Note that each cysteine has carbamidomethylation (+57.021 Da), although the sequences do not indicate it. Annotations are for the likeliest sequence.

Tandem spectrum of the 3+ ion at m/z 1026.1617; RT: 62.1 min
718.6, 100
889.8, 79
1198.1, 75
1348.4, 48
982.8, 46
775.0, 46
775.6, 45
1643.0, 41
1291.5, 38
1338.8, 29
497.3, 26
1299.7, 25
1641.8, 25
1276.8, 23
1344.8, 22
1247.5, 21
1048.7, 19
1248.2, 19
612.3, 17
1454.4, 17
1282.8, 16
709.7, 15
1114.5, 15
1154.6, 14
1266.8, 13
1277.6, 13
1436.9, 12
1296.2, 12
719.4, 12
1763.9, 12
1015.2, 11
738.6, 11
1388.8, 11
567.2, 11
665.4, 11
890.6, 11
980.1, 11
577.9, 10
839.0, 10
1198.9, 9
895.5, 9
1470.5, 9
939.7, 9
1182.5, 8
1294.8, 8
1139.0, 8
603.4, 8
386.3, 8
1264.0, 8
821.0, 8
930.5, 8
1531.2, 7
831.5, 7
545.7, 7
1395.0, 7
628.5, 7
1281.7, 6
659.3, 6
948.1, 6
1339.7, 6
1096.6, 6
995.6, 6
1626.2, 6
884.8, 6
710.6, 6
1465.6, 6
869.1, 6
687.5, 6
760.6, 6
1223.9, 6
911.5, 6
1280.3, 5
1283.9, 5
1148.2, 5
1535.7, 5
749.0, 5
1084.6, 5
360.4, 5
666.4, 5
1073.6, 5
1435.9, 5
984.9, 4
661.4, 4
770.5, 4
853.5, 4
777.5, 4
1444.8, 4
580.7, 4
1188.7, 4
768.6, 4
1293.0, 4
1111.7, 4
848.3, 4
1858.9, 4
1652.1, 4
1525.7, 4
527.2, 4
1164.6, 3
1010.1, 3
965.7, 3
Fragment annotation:
* 939.7 = y8+
* 612.3 = y10++
* 1338.8 = y11+
* 1435.9 = y12+
* 718.6 = y12++
* 775.0 = y13++
* 839.0 = y14++
* 889.8 = y15++
* 982.8 = y17++
* 1148.2 = y20++
* 1247.5 = y22++
* 497.3 = b5+
* 911.5 = b9+
* 1299.7 = b13+
* 1641.8 = b16+
* 777.5 = y6-H2O+
* 567.2 = b6-NH3+
* 1096.6 = b11-NH3+
* 665.4 = b7-H2O+ or y5-NH3+
* 1198.1 = y21++ or b23++
* 1339.7 = y11+ isotope
Proposed peptide: [-17.0265]-QTGINSVVEAMSVTQIPDFHSGIQDTYR
Confidence: good
Alternative assignments: none
Modifications: cyclisation to pyroglutamate on the N-terminus
Chemical formula: C133H206N36O46S
Error: +0.8 ppm
Matched intensity: 42%
Cleavages seen: 12 of 27
Species: Acanthamoeba castellanii
Order taken from the database: Q1-N5, A10-M11, S12-V13, F19-H20, S21-R28

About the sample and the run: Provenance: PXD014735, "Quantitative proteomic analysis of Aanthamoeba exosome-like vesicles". The sample originates from Acanthamoeba castellanii. EVs isolated from cell-free PYG culture medium by centrifugation and exosome isolation reagent; 10 µg protein reduced, alkylated, trypsin digested in solution, desalted; nanoLC-LTQ-Orbitrap, CID, label-free. Sample conditions: strain: ATCC 30010; material: extracellular vesicles from culture supernatant; medium: PYG medium (proteose peptone yeast extract glucose); extract: exosome-like vesicle protein, trypsin digest, desalted. Enzymatic digestion was performed using trypsin. Instrument and fragmentation method: LTQ Orbitrap, CID. Expect fragment mass errors of up to 0.5 m/z.